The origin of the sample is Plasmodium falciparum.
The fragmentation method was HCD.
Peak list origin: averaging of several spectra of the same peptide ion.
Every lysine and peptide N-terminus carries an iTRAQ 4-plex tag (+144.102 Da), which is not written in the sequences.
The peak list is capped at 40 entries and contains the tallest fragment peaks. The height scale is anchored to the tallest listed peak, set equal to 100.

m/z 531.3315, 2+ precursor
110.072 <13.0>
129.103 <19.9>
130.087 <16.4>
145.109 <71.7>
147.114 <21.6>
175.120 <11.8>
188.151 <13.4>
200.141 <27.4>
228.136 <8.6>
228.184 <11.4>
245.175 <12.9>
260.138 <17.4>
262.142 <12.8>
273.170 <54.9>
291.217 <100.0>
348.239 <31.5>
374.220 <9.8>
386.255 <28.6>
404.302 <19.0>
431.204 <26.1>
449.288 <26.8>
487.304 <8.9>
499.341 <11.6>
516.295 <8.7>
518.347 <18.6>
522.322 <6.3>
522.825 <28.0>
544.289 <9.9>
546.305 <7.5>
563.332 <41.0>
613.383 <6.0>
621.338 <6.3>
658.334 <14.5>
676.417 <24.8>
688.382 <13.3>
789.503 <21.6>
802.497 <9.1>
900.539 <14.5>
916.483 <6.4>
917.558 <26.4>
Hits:
* QLINTGK, 99%
PTMs: only the fixed ones | Chemical formula: C41[13C]6H84N12[15N]2O13 | Theoretical neutral mass: 1060.6484 Da | Matched intensity: 60% | Order taken from the database: none
Interpreted peaks:
145.11 whole tag
200.14 int IN-CO
228.14 int IN
245.18 a1
273.17 b1
291.22 y1
348.24 y2
386.26 b2
449.29 y3
499.34 b3
522.83 precursor-NH3++
546.31 y4-NH3
563.33 y4
613.38 b4
676.42 y5
789.50 y6